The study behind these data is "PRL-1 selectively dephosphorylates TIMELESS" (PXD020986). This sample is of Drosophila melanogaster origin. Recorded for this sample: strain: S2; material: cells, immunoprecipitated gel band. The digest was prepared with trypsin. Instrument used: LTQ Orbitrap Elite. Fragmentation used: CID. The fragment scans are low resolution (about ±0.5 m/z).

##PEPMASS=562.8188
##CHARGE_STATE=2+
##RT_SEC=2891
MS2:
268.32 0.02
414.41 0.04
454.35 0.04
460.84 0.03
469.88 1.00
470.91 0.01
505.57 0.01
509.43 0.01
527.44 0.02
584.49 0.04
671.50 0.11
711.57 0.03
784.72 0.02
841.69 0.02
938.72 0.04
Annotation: 469.88: y10++; 671.50: y7; 454.35: b5; 938.72: y10; 584.49: y6; 414.41: y4; 460.84: y10-H2O++; 711.57: b8; 784.72: y8; 527.44: y5; 509.43: y5-H2O
Hits:
#1 GEPGLSGLPGLK | 0.99
PTMs: none | Theoretical neutral mass: 1123.6237 Da | Precursor mass error: -0.6 ppm | Precursor neutral mass: 1123.623 Da